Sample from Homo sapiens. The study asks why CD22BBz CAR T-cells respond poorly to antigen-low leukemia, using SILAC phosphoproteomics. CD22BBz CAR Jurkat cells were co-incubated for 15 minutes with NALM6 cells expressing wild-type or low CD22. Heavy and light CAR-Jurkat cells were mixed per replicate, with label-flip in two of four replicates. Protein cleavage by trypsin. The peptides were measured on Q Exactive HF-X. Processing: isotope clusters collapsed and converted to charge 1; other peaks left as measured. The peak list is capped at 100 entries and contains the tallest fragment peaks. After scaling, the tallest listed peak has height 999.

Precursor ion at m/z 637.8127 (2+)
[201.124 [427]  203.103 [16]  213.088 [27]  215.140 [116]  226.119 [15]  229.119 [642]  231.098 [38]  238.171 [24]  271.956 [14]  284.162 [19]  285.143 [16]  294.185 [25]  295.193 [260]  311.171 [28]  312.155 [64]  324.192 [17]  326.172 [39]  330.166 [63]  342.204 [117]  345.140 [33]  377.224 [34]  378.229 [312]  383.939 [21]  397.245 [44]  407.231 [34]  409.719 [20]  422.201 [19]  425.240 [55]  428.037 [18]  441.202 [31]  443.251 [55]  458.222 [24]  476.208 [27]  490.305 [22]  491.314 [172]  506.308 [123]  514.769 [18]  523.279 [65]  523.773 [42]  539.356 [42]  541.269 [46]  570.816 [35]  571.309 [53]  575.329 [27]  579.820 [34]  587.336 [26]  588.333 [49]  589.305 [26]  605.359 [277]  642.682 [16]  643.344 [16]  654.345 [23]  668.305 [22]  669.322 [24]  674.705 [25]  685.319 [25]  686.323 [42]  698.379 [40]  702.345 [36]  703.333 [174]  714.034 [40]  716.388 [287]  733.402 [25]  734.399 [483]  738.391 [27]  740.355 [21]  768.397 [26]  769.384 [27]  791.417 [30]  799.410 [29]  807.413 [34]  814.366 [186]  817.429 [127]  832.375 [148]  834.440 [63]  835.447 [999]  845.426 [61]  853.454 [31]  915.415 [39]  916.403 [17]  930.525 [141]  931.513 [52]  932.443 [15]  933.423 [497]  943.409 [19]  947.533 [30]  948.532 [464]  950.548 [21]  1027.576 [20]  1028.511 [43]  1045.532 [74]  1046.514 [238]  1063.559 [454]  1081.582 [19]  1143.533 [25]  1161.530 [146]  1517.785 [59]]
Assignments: 238.171: y(2) +SK(+4) | 295.193: y(3) +G | 476.208: y(4) +T(ph) | 703.333: y(6) +NL | 832.375: y(7) +E | 933.423: y(8) +T | 1046.514: y(9) +L | 1161.530: y(10) +D | 229.119: b(2) +LD | 342.204: b(3) +L | 443.251: b(4) +T | 378.229: y(4)-H3PO4 | 491.314: y(5)-H3PO4 | 605.359: y(6)-H3PO4 | 685.319: y(6)-H2O | 734.399: y(7)-H3PO4 | 814.366: y(7)-H2O | 835.447: y(8)-H3PO4 | 915.415: y(8)-H2O | 916.403: y(8)-NH3 | 948.532: y(9)-H3PO4 | 1028.511: y(9)-H2O | 1063.559: y(10)-H3PO4 | 1143.533: y(10)-H2O | 324.192: b(3)-H2O | 425.240: b(4)-H2O | 201.124: a(2) | 203.103: TE-CO internal | 213.088: TE-H2O internal | 215.140: LT internal | 231.098: TE internal | 312.155: DLT-H2O internal | 330.166: DLT internal | 345.140: TEN internal
Top candidate: LDLTENLT(ph)GSK(+4), 0.99
Error: +0.3 ppm
Explained intensity: 72%
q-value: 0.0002
Source protein: Proliferation marker protein Ki-67 (MKI67, P46013)
Species: Homo sapiens
Observed mass: 1273.611 Da
Order taken from the database: N6-L7, S10-K11